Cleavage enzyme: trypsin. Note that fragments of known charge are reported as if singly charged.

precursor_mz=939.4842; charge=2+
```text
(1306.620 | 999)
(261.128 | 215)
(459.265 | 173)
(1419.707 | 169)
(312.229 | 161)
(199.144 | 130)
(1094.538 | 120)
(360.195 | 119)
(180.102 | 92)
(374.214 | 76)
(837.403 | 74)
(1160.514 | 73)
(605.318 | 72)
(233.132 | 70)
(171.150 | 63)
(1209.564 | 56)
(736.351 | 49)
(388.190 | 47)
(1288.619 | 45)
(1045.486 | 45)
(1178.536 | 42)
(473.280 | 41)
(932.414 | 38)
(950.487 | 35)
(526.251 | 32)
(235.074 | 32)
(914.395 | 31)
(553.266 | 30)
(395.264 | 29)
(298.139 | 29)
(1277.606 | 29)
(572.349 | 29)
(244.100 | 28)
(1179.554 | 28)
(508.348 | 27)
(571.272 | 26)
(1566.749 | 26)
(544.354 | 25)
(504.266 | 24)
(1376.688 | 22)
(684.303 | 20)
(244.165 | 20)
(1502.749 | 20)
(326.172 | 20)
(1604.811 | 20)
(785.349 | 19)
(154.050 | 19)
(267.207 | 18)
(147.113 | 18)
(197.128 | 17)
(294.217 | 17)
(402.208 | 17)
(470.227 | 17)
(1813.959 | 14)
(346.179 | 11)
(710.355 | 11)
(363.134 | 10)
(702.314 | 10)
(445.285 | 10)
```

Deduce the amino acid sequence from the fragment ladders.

At charge 2+, a precursor m/z of 939.4842 gives a neutral mass of 1876.954 Da.

y series, C-terminal residue first, counted from water plus a proton (19.018):
y1 147.113: +128.095 = K
y? 504.266: +357.153 = a gap of unknown composition
y? 605.318: +101.052 = T
y? 736.351: +131.033 = M
y? 837.403: +101.052 = T
y? 950.487: +113.084 = L/I
y? 1094.538: +144.051 = a gap that may be G + S (this step gives no order)
y? 1209.564: +115.026 = D
y? 1306.620: +97.056 = P
y? 1419.707: +113.087 = L/I
y? 1566.749: +147.042 = M(+15.99)
The last y ion falls 311.21 short of MH+, which corresponds to a gap of unknown composition

b ladder (N-terminus first), start = proton (1.007):
b2 199.144: +198.137 = a mass that would fit V + V
b3 312.229: +113.085 = L/I
b4 459.265: +147.036 = M(+15.99)
b5 572.349: +113.084 = L/I

Reading, N- to C-terminus: [198.137 Da]LM(+15.99)LPD[144.051 Da]LTMT[357.153 Da]K (unresolved stretches are given as masses). Each L may be isoleucine.

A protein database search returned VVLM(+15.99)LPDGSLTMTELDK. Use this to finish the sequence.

198.137 Da is VV, whose residues add up to 198.137.
144.051 Da is GS, whose residues add up to 144.053.
357.153 Da is ELD, whose residues add up to 357.154.
Total: 1876.953 Da calculated, 1876.954 Da from the precursor.

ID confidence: 0.99
What each peak is:
147.113	y1
171.150	a2
199.144	b2
233.132	internal-LM(+15.99)-28
261.128	internal-LM(+15.99)
294.217	b3-18
312.229	b3
326.172	internal-LPD
346.179	internal-LTM
360.195	internal-VLM(+15.99)
395.264	b4-64
459.265	b4
470.227	internal-PDGSL
473.280	internal-VLM(+15.99)L
504.266	y4
508.348	b5-64
544.354	a5
571.272	internal-PDGSLT
572.349	b5
605.318	y5
710.355	y13(2+)
736.351	y6
837.403	y7
950.487	y8
1094.538	y10
1209.564	y11
1288.619	y12-18
1306.620	y12
1419.707	y13
1502.749	y14-64
1566.749	y14